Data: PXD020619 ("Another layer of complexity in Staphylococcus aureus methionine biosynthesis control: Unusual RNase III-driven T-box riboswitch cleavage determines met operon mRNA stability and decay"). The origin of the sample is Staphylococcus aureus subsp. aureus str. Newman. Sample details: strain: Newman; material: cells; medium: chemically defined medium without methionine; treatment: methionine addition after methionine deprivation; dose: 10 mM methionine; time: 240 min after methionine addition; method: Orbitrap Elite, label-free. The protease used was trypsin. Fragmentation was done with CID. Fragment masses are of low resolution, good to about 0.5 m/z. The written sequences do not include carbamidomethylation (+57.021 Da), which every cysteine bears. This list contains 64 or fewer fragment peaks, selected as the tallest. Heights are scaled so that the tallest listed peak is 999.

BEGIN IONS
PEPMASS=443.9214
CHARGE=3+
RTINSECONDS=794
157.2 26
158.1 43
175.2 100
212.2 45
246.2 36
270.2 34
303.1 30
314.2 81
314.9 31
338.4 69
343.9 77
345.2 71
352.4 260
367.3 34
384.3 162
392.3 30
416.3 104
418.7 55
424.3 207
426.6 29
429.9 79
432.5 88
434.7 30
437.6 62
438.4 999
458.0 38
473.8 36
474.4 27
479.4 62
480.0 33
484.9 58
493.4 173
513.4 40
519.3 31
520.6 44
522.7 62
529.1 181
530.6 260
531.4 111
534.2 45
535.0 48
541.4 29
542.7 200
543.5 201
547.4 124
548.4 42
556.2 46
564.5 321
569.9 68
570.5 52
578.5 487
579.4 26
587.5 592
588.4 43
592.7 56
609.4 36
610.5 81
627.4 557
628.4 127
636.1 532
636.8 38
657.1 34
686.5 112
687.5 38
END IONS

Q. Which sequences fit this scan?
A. RLNYRPNAVAR 99%

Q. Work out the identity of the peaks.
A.
- 157.2: y1-H2O
- 175.2: y1
- 246.2: y2
- 270.2: b2
- 314.2: y6^2
- 345.2: y3
- 352.4: b5^2
- 367.3: b3-NH3
- 384.3: b3
- 416.3: y4
- 473.8: y8^2
- 493.4: b8^2
- 542.7: b9^2
- 547.4: b4
- 548.4: b4 M+1
- 578.5: b10^2
- 587.5: y10^2
- 627.4: y6
- 628.4: y6 M+1
- 686.5: b5-NH3
- 687.5: b5-NH3 M+1

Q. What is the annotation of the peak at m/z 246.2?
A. Ion: y2. m/z: 246.2. Corresponds to the last 2 residues (AR), charge 1+.

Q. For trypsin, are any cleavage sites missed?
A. Missed after R1; count 1.